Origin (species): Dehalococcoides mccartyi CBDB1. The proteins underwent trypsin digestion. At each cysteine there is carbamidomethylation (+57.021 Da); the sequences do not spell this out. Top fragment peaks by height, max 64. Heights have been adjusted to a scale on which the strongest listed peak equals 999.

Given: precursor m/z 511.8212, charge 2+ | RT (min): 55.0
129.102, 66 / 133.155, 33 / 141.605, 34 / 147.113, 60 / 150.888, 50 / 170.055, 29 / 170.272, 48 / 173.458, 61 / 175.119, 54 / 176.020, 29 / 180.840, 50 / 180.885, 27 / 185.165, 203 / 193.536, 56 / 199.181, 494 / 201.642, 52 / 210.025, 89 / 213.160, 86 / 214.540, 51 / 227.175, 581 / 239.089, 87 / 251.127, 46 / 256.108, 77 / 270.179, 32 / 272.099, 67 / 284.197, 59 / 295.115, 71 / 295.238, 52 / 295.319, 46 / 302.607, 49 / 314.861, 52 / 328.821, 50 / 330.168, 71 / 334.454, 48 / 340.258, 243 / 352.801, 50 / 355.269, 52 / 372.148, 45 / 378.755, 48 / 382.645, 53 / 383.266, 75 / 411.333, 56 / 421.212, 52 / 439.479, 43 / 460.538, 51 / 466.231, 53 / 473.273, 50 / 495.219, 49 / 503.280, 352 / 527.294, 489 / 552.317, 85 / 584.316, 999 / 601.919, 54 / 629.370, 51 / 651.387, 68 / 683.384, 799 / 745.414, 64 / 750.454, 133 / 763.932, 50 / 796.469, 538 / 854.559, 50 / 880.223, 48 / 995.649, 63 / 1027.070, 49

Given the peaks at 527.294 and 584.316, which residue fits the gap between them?
The spacing comes out at 57.022. That corresponds to glycine (G), residue mass 57.021.

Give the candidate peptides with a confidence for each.
LLIVGPGTPR
Probability: 0.99

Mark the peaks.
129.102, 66 ? / 133.155, 33 ? / 141.605, 34 ? / 147.113, 60 ? / 150.888, 50 ? / 170.055, 29 ? / 170.272, 48 ? / 173.458, 61 ? / 175.119, 54 y1 / 176.020, 29 ? / 180.840, 50 ? / 180.885, 27 ? / 185.165, 203 int IV-CO / 193.536, 56 ? / 199.181, 494 a2 / 201.642, 52 ? / 210.025, 89 ? / 213.160, 86 int IV / 214.540, 51 ? / 227.175, 581 b2 / 239.089, 87 ? / 251.127, 46 ? / 256.108, 77 ? / 270.179, 32 int IVG / 272.099, 67 ? / 284.197, 59 ? / 295.115, 71 ? / 295.238, 52 ? / 295.319, 46 ? / 302.607, 49 ? / 314.861, 52 ? / 328.821, 50 ? / 330.168, 71 ? / 334.454, 48 ? / 340.258, 243 b3 / 352.801, 50 ? / 355.269, 52 ? / 372.148, 45 ? / 378.755, 48 ? / 382.645, 53 ? / 383.266, 75 int LIVG / 411.333, 56 ? / 421.212, 52 ? / 439.479, 43 ? / 460.538, 51 ? / 466.231, 53 ? / 473.273, 50 ? / 495.219, 49 ? / 503.280, 352 ? / 527.294, 489 y5 / 552.317, 85 ? / 584.316, 999 y6 / 601.919, 54 ? / 629.370, 51 ? / 651.387, 68 ? / 683.384, 799 y7 / 745.414, 64 ? / 750.454, 133 ? / 763.932, 50 ? / 796.469, 538 y8 / 854.559, 50 ? / 880.223, 48 ? / 995.649, 63 ? / 1027.070, 49 ?

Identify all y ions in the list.
y1, y5, y6, y7 and y8.

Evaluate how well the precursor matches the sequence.
theoretical_mz=511.8215; error=-0.6 ppm.

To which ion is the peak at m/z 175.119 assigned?
m/z 175.119 is assigned as y1, that is, the last residue (R), charge 1+.

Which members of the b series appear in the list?
b2 and b3.